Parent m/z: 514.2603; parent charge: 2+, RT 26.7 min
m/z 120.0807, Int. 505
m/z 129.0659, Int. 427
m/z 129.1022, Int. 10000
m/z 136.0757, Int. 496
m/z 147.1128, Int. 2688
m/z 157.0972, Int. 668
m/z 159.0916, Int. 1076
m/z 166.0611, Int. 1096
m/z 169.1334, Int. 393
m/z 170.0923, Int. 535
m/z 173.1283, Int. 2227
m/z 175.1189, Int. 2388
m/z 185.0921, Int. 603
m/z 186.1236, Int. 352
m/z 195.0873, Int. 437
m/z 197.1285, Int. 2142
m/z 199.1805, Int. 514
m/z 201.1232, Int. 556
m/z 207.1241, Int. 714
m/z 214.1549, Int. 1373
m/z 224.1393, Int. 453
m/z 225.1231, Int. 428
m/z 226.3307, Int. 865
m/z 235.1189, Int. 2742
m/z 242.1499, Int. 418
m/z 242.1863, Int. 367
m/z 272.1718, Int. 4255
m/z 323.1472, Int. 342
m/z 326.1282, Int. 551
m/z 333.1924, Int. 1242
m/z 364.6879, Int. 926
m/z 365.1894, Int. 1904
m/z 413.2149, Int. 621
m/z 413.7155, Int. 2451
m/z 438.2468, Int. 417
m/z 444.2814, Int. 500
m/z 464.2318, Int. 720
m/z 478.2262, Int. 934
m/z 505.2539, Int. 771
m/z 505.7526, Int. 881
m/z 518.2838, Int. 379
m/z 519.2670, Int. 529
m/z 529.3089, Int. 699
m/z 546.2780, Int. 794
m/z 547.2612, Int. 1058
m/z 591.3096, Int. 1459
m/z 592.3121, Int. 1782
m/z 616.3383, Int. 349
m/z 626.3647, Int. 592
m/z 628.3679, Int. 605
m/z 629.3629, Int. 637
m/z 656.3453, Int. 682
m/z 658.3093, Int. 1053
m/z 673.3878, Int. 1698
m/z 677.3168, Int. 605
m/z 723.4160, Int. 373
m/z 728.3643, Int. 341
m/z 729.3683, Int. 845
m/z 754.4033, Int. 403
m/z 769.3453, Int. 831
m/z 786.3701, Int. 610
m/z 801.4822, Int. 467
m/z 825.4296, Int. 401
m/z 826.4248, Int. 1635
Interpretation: QLQGHMWK (confidence 99%)
Modified residues: none
Formula: C46H70N14O11S
Calculated mass: 1026.5069 Da
Precursor error: -0.8 ppm
Backbone bonds with an ion: 5 of 7
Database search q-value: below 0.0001
Fragment assignments:
129.1022	y1-H2O
147.1128	y1
159.0916	imm(W)
214.1549	a2
224.1393	b2-H2O
225.1231	b2-NH3
242.1499	b2
323.1472	internal-QGH
326.1282	internal-GHM
333.1924	y2
464.2318	y3
505.2539	parent-H2O++
505.7526	parent-H2O++ isotope
546.2780	b5-H2O
547.2612	b5-NH3
658.3093	y5
677.3168	b6-H2O
769.3453	y6-NH3
786.3701	y6

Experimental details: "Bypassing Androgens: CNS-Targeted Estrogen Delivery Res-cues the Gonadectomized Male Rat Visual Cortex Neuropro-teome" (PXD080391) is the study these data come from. Species sampled: Rattus norvegicus. Proteolytic enzyme: trypsin. The measurements were made on Orbitrap Exploris 480.